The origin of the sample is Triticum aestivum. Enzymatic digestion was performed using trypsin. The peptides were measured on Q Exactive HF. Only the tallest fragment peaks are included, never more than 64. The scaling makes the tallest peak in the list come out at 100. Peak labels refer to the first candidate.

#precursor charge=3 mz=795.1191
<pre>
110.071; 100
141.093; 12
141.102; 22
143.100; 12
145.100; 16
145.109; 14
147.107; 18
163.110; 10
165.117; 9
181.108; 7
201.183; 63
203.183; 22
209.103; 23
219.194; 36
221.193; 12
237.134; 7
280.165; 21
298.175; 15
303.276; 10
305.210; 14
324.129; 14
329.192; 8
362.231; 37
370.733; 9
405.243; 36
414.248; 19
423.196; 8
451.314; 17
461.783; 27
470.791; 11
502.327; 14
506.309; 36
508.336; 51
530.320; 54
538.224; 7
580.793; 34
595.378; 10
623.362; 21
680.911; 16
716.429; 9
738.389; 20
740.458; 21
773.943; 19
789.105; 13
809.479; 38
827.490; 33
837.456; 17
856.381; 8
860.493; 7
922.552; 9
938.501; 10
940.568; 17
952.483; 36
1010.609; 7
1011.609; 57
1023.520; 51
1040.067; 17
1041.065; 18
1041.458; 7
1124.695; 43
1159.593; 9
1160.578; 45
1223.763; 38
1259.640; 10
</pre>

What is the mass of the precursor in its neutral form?
The expression (m/z − 1.00728) × 3 evaluates to 2382.335 Da.

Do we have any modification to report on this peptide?
Yes. To report: an iTRAQ 8-plex tag on the N-terminus and an iTRAQ 8-plex tag on K18.

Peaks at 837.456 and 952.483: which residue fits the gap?
That is a gap of 115.027, so it matches aspartate (D) (residue mass 115.027).

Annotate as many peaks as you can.
451.314  y1
508.336  y2
623.362  y3
738.389  y4
837.456  y5
952.483  y6
1023.520  y7
1160.578  y8
580.793  y8^2+
1259.640  y9
362.231  b1
530.320  b3
740.458  b5
827.490  b6
940.568  b7
1011.609  b8
1124.695  b9
1223.763  b10
680.911  b11^2+
716.429  b12^2+
773.943  b13^2+
938.501  b16^2+
809.479  b6-18
922.552  b7-18
502.327  a3
789.105  precursor-18^3+
181.108  internal-HA-28
209.103  internal-HA
237.134  internal-VH
280.165  internal-PLS-18
298.175  internal-PLS
324.129  internal-HAD
423.196  internal-VHAD
595.378  internal-PLSLAL
110.071  H immonium
305.210  tag ion

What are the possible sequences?
(itraq8)-GPAPLSLALVHADVDDGK(itraq8)
Posterior probability: 0.99

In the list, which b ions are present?
b1, b3, b5, b6, b7, b8, b9, b10, b11, b12, b13 and b16.